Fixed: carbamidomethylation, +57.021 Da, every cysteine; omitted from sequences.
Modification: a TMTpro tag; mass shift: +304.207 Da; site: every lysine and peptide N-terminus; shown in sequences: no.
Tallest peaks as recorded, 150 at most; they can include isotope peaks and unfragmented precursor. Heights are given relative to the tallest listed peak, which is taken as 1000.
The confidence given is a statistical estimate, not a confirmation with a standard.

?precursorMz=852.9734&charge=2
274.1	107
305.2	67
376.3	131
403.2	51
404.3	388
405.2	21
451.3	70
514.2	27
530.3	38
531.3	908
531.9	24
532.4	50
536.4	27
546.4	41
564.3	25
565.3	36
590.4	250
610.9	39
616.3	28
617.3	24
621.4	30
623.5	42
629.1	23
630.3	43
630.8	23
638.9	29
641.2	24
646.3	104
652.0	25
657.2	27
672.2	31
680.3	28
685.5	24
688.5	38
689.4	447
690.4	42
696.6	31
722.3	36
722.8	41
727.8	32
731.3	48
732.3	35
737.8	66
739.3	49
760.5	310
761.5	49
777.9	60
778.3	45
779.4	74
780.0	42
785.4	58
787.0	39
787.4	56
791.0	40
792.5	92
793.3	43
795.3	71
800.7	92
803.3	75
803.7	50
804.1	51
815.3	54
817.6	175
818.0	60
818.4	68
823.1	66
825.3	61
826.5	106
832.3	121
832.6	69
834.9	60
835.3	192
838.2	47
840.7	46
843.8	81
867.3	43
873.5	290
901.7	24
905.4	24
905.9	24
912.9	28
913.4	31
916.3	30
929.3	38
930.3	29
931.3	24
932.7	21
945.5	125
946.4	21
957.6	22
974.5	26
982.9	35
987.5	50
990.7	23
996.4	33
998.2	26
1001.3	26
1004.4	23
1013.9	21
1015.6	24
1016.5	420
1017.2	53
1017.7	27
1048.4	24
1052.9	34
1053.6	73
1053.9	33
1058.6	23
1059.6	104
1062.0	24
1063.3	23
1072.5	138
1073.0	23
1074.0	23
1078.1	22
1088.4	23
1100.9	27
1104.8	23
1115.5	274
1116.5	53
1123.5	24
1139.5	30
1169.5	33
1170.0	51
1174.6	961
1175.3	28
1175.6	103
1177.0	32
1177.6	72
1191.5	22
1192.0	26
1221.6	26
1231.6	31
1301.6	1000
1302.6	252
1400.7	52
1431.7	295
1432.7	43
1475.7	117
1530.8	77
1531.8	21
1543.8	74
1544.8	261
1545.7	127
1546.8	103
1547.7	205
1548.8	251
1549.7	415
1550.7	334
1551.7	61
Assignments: y2 = 274.1 | y3 = 403.2 | y5 = 531.3 | y6 = 646.3 | y7 = 832.3 | y8 = 945.5 | y9 = 1016.5 | y10 = 1115.5 | y11 = 1301.6 | b1 = 404.3 | b2 = 590.4 | b3 = 689.4 | b4 = 760.5 | b5 = 873.5 | b6 = 1059.6 | b7 = 1174.6 | b8 = 1231.6 | b10 = 1431.7 | b11 = 1530.8 | a1 = 376.3 | precursor-18^2 = 843.8 | b1 isotope = 405.2 | b3 isotope = 690.4 | b4 isotope = 761.5 | y8 isotope = 946.4 | y10 isotope = 1116.5 | b10 isotope = 1432.7 | b11 isotope = 1531.8
Shortlist:
1) VWVALWDGAEVR	secure
Calculated mass: 1703.9320 Da
Error: +0.2 ppm
Stretches of unproven order: none

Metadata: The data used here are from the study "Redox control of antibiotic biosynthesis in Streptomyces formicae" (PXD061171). Sample from Streptomyces formicae. Experimental condition: material: whole-cell biomass; medium: SFM agar; time: 5 days growth. Cleaved with trypsin. MS instrument: Orbitrap Eclipse | fragmentation: CID. The fragment scans are low resolution (about ±0.5 m/z).